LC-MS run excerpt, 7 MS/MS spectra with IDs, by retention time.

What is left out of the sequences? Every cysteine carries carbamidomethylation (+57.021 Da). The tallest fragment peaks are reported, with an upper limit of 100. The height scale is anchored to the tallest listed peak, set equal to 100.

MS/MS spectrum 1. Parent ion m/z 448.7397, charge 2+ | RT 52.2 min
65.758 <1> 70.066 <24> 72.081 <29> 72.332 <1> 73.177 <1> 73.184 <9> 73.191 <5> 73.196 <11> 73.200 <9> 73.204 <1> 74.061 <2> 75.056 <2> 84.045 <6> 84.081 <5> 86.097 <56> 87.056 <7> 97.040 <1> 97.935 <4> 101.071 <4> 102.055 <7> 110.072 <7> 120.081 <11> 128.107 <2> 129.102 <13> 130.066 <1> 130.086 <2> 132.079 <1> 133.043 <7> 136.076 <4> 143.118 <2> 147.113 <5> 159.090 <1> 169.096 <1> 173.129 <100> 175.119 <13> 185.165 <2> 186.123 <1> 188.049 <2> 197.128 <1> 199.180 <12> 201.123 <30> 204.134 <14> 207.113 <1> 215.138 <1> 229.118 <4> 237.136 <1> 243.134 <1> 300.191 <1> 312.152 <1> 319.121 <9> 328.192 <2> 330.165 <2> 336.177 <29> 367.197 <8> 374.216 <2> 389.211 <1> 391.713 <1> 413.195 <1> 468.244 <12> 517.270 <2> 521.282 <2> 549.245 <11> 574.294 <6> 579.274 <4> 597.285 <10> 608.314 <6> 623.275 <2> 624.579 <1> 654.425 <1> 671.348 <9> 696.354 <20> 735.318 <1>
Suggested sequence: SLVETYGK [0.99]
Mods: none; Chemical formula: C40H65N9O14; Error: -0.3 ppm; Explained intensity: 59%; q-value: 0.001
Assignments:
m/z 72.081: immonium V
m/z 74.061: immonium T
m/z 84.045: immonium E-H2O
m/z 84.081: immonium K-NH3
m/z 86.097: immonium L/I
m/z 102.055: immonium E
m/z 129.102: y1-H2O
m/z 130.086: y1-NH3
m/z 136.076: immonium Y
m/z 147.113: y1
m/z 173.129: a2
m/z 186.123: y2-H2O
m/z 201.123: b2
m/z 204.134: y2
m/z 229.118: internal VE
m/z 300.191: b3
m/z 312.152: internal VET-H2O
m/z 330.165: internal VET
m/z 367.197: y3
m/z 468.244: y4
m/z 579.274: y5-H2O
m/z 597.285: y5
m/z 696.354: y6

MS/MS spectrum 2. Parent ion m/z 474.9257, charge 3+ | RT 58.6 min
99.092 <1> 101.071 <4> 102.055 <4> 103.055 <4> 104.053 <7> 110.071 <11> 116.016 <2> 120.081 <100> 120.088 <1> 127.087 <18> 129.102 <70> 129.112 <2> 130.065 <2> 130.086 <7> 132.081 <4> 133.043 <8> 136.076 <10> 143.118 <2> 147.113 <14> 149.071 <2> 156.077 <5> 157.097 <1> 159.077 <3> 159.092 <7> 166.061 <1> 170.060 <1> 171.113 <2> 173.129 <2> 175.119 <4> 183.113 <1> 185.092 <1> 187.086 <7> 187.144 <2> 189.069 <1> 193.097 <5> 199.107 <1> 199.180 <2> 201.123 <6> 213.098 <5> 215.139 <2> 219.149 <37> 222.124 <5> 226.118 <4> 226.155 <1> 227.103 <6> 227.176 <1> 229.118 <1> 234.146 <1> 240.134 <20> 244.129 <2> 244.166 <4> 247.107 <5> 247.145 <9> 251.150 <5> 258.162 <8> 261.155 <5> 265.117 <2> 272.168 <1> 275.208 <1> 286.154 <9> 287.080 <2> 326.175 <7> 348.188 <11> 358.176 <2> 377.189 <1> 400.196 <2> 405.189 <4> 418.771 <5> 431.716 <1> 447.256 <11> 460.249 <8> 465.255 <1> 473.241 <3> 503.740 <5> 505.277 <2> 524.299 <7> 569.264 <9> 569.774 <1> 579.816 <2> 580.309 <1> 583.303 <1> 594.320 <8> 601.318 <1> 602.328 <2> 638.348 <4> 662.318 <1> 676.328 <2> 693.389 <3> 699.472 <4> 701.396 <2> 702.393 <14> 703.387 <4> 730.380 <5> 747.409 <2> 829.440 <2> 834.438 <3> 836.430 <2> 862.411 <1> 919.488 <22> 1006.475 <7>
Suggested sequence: FVEKPEVFVSNK [0.99]
Mods: none; Chemical formula: C67H103N15O19; Error: -0.1 ppm; Explained intensity: 55%; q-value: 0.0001
Assignments:
m/z 102.055: immonium E
m/z 120.081: immonium F
m/z 129.102: y1-H2O
m/z 130.086: y1-NH3
m/z 147.113: y1
m/z 199.107: internal PE-CO
m/z 201.123: internal VE-CO
m/z 219.149: a2
m/z 226.155: internal KP
m/z 227.103: internal PE
m/z 229.118: internal VE
m/z 244.129: y2-NH3
m/z 247.145: b2
m/z 261.155: y2
m/z 348.188: y3
m/z 358.176: b3-H2O
m/z 447.256: y4
m/z 460.249: y8(2+)
m/z 473.241: internal PEVF
m/z 524.299: y9(2+)
m/z 579.816: y10-H2O(2+)
m/z 580.309: y10-NH3(2+)
m/z 594.320: y5
m/z 638.348: y11(2+)
m/z 693.389: y6
m/z 730.380: b6
m/z 829.440: b7
m/z 919.488: y8

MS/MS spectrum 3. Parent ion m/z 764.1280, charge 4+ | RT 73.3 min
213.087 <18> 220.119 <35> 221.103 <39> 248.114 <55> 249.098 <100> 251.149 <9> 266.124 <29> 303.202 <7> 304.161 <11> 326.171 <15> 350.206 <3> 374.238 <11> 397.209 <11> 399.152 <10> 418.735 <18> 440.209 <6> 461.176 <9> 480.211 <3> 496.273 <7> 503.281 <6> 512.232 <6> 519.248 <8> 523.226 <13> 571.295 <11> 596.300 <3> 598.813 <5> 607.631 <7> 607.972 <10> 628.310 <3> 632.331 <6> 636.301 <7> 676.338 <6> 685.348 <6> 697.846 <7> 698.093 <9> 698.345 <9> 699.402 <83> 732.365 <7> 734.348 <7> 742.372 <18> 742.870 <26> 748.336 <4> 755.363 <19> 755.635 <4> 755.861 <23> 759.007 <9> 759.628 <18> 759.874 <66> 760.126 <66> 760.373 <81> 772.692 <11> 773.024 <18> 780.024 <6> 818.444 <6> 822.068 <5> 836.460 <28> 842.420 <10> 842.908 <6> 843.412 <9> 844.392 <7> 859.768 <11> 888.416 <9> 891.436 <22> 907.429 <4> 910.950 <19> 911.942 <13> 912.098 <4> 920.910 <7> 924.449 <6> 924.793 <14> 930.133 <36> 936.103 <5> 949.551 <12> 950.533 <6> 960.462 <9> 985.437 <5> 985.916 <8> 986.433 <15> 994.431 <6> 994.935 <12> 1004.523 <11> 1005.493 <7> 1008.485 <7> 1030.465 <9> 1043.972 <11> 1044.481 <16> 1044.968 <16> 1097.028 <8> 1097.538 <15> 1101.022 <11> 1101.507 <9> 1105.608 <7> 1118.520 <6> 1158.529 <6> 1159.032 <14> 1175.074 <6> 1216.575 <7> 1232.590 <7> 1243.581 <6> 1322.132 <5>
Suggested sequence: QHPDLNGVCIVHCETSTGVIHPVEAVGK [0.90]
Mods: only the fixed ones; Chemical formula: C130H209N39O42S2; Error: -1.0 ppm; Explained intensity: 59%; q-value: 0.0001
Assignments:
m/z 213.087: internal PD
m/z 248.114: b2-H2O
m/z 249.098: b2-NH3
m/z 251.149: internal IH
m/z 266.124: b2
m/z 303.202: y3
m/z 326.171: internal PDL
m/z 350.206: y7(2+)
m/z 374.238: y4
m/z 397.209: internal PVEA
m/z 418.735: y8(2+)
m/z 461.176: b4-NH3
m/z 496.273: internal PVEAV
m/z 503.281: y5
m/z 596.300: internal PDLNGV
m/z 607.631: y17(3+)
m/z 697.846: y26(4+)
m/z 698.093: y26(4+)+i
m/z 698.345: y26(4+)+2i
m/z 699.402: y7
m/z 759.628: precursor-H2O(4+)
m/z 759.874: precursor-NH3(4+)
m/z 760.126: precursor-NH3(4+)+i
m/z 760.373: precursor-NH3(4+)+2i
m/z 818.444: y8-H2O
m/z 836.460: y8
m/z 842.420: y16(2+)
m/z 843.412: b8-H2O
m/z 844.392: b8-NH3
m/z 910.950: y17(2+)
m/z 930.133: y26(3+)
m/z 949.551: y9
m/z 994.431: b18-H2O(2+)
m/z 994.935: b18-NH3(2+)
m/z 1043.972: b19-H2O(2+)
m/z 1044.481: b19-H2O(2+)+i
m/z 1097.028: y20(2+)
m/z 1097.538: y20(2+)+i
m/z 1175.074: y22(2+)
m/z 1216.575: b11-NH3

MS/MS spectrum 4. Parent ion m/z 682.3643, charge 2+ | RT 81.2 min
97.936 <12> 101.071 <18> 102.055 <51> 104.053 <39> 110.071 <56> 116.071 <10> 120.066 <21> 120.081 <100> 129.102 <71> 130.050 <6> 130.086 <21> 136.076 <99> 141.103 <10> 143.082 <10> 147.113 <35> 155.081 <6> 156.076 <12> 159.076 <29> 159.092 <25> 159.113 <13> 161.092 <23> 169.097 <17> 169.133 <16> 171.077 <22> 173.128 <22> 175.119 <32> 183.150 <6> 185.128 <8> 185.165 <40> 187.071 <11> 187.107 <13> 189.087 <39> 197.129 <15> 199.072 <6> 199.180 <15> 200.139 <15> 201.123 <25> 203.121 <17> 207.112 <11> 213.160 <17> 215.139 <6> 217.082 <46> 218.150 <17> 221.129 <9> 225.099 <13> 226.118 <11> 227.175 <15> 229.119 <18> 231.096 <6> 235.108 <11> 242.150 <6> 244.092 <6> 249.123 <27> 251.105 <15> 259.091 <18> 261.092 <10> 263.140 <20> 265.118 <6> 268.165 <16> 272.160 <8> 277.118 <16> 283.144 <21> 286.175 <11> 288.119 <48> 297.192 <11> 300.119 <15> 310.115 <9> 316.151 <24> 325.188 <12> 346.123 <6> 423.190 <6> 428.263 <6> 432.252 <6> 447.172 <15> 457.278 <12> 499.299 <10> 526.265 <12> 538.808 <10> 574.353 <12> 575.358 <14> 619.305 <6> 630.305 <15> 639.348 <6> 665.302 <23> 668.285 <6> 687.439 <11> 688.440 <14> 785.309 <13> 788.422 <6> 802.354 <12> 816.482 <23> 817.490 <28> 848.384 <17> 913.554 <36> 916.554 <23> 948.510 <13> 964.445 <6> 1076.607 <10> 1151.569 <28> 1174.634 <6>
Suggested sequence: TGEYPWEIIKK [0.95]
Mods: none; Chemical formula: C65H98N14O18; Error: -3.2 ppm; Explained intensity: 25%; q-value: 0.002
Assignments:
m/z 102.055: immonium E
m/z 129.102: y1-H2O
m/z 130.086: y1-NH3
m/z 136.076: immonium Y
m/z 147.113: y1
m/z 159.076: b2
m/z 159.092: immonium W
m/z 288.119: b3
m/z 457.278: y7(2+)
m/z 538.808: y8(2+)
m/z 816.482: y6
m/z 913.554: y7
m/z 1076.607: y8

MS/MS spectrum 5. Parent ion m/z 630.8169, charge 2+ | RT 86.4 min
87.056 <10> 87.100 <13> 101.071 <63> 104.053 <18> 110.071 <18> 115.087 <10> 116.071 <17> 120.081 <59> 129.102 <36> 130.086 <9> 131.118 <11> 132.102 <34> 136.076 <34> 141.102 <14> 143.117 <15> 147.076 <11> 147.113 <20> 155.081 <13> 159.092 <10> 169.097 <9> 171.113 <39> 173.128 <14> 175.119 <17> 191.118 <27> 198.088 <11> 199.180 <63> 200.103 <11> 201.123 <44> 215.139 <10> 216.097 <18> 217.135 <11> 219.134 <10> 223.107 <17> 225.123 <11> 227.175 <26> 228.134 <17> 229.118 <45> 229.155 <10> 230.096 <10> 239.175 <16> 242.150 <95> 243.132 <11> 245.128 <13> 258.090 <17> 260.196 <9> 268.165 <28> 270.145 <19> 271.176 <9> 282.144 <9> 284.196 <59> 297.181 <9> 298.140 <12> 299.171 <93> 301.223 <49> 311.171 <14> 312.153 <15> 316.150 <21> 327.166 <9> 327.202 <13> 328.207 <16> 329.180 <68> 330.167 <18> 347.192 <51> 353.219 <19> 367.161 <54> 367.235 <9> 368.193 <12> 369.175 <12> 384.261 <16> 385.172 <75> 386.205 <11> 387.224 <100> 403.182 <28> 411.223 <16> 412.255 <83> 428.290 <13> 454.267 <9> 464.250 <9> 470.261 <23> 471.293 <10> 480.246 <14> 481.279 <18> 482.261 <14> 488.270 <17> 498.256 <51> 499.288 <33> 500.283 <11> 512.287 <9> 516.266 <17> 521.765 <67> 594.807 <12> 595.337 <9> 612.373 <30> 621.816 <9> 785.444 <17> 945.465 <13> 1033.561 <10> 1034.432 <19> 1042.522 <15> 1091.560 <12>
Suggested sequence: AFPCLDEPALK [0.90]
Mods: only the fixed ones; Chemical formula: C57H89N13O17S; Error: -2.2 ppm; Explained intensity: 12%; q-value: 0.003
Assignments:
m/z 120.081: immonium F
m/z 129.102: y1-H2O
m/z 130.086: y1-NH3
m/z 147.113: y1
m/z 191.118: a2
m/z 260.196: y2
m/z 428.290: y4
m/z 521.765: y9(2+)
m/z 621.816: precursor-H2O(2+)
m/z 785.444: y7
m/z 945.465: y8
m/z 1042.522: y9

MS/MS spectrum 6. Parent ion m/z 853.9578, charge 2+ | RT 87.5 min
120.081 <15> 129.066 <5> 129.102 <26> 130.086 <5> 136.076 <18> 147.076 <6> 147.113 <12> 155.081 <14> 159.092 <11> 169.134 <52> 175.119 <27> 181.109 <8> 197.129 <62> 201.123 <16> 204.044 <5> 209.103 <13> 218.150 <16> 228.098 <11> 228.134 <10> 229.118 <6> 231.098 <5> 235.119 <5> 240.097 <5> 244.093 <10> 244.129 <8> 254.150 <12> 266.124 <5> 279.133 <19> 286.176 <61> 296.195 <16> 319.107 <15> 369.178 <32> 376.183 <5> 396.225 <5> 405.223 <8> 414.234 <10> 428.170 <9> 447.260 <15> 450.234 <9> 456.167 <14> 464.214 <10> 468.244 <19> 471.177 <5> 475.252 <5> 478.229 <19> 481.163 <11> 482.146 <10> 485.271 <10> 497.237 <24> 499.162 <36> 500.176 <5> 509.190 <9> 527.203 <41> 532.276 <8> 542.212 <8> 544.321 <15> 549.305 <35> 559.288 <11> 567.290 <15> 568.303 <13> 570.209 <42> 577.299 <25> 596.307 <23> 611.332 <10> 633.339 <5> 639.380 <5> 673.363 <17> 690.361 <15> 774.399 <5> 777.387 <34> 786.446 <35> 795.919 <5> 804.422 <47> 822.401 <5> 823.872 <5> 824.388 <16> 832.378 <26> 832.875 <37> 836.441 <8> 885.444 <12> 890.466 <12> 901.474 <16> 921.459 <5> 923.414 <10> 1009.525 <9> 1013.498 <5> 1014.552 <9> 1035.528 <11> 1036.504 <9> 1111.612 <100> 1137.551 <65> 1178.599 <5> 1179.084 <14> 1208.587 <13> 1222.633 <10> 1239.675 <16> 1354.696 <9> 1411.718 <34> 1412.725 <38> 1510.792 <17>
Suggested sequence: VPVGDQPLDIEQQIR [0.99]
Mods: none; Chemical formula: C74H123N21O25; Error: +0.7 ppm; Explained intensity: 38%; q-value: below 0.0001
Assignments:
m/z 169.134: a2
m/z 175.119: y1
m/z 197.129: b2
m/z 254.150: internal PVG
m/z 296.195: b3
m/z 369.178: internal PVGD
m/z 450.234: b5-H2O
m/z 468.244: b5
m/z 497.237: internal PVGDQ
m/z 544.321: y4
m/z 596.307: b6
m/z 611.332: y10-H2O(2+)
m/z 673.363: y5
m/z 786.446: y6
m/z 804.422: y14(2+)
m/z 901.474: y7
m/z 921.459: b9
m/z 1014.552: y8
m/z 1111.612: y9
m/z 1222.633: y10-NH3
m/z 1239.675: y10
m/z 1354.696: y11
m/z 1411.718: y12
m/z 1412.725: y12+i
m/z 1510.792: y13

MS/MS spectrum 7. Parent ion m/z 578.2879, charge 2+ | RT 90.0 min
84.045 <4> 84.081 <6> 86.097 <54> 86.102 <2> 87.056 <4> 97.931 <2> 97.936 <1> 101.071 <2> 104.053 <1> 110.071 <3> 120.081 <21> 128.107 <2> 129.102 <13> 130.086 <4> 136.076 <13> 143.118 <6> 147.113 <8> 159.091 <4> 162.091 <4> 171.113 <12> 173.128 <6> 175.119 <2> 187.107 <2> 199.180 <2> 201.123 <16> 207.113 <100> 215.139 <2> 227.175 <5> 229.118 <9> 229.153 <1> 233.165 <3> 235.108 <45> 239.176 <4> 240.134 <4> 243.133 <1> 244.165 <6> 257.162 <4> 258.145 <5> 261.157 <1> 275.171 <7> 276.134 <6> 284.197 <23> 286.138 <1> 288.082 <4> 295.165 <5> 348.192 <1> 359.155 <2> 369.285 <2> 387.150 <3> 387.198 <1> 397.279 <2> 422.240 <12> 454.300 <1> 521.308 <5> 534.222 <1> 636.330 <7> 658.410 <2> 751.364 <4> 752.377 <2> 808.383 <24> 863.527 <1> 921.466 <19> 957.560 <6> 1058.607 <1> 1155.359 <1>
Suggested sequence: SFLGDDVFQK [0.99]
Mods: none; Chemical formula: C53H78N12O17; Error: +0.4 ppm; Explained intensity: 71%; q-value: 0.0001
Assignments:
m/z 84.045: immonium Q-NH3
m/z 84.081: immonium K-NH3
m/z 86.097: immonium L/I
m/z 101.071: immonium Q
m/z 120.081: immonium F
m/z 129.102: y1-H2O
m/z 130.086: y1-NH3
m/z 143.118: internal LG-CO
m/z 147.113: y1
m/z 171.113: internal LG
m/z 207.113: a2
m/z 235.108: b2
m/z 257.162: y2-H2O
m/z 258.145: y2-NH3
m/z 275.171: y2
m/z 276.134: internal FQ
m/z 286.138: internal LGD
m/z 288.082: internal GDD
m/z 348.192: b3
m/z 387.150: internal GDDV
m/z 422.240: y3
m/z 521.308: y4
m/z 636.330: y5
m/z 751.364: y6
m/z 808.383: y7
m/z 921.466: y8

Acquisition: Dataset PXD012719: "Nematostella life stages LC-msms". This one is from Nematostella vectensis. Enzyme: trypsin. Instrument: Q Exactive; fragmentation: HCD.